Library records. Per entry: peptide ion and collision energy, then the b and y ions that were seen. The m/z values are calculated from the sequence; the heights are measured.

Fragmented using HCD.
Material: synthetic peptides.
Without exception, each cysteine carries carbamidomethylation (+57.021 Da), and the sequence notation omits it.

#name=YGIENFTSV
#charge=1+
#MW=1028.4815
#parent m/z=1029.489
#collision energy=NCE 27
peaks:
205.1183 = 4% y2
221.0921 = 7% b2
306.1660 = 14% y3
334.1761 = 15% b3
453.2344 = 9% y4
463.2187 = 38% b4
567.2773 = 24% y5
577.2617 = 47% b5
696.3199 = 62% y6
724.3301 = 100% b6
809.4039 = 6% y7
825.3777 = 60% b7
866.4254 = 6% y8
912.4098 = 34% b8

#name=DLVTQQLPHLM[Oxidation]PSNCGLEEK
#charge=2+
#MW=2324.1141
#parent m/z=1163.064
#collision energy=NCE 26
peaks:
147.1128 = 5% y1
229.1183 = 19% b2
276.1554 = 20% y2
328.1867 = 20% b3
405.1980 = 17% y3
429.2344 = 15% b4
518.2820 = 3% y4
557.2930 = 14% b5
575.3035 = 13% y5
685.3515 = 44% b6
735.3342 = 9% y6
764.3502 = 18% y13^2+
798.4356 = 55% b7
820.8922 = 8% y14^2+
849.3771 = 9% y7
875.9162 = 4% b15^2+
884.9214 = 10% y15^2+
936.4091 = 4% y8
948.9507 = 7% y16^2+
999.4746 = 36% y17^2+
1032.5472 = 15% b9
1033.4619 = 81% y9
1049.0088 = 13% y18^2+
1090.0116 = 6% b19^2+
1105.5508 = 19% y19^2+
1145.6313 = 32% b10
1180.4973 = 26% y10
1292.6667 = 50% b11
1430.6403 = 8% y12
1527.6930 = 100% y13
1590.7944 = 4% b14
1640.7771 = 14% y14
1768.8357 = 4% y15
1920.9307 = 7% b17

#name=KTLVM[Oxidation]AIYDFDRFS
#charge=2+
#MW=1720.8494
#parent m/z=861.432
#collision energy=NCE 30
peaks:
230.1499 = 20% b2
343.2340 = 20% b3
409.2194 = 53% y3
442.3024 = 40% b4
524.2463 = 13% y4
589.3378 = 13% b5
660.3749 = 20% b6
671.3148 = 67% y5
735.3765 = 20% b12^2+
773.4590 = 20% b7
786.3417 = 33% y6
808.9107 = 20% b13^2+
949.4050 = 100% y7
1051.5492 = 13% b9
1062.4891 = 53% y8
1133.5262 = 67% y9
1280.5616 = 40% y10
1379.6300 = 13% y11

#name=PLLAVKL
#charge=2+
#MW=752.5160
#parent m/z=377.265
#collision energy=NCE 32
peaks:
132.1019 = 23% y1
211.1441 = 86% b2
260.1969 = 100% y2
324.2282 = 58% b3
359.2653 = 23% y3
395.2653 = 61% b4
430.3024 = 27% y4
494.3337 = 7% b5
543.3865 = 35% y5
656.4705 = 16% y6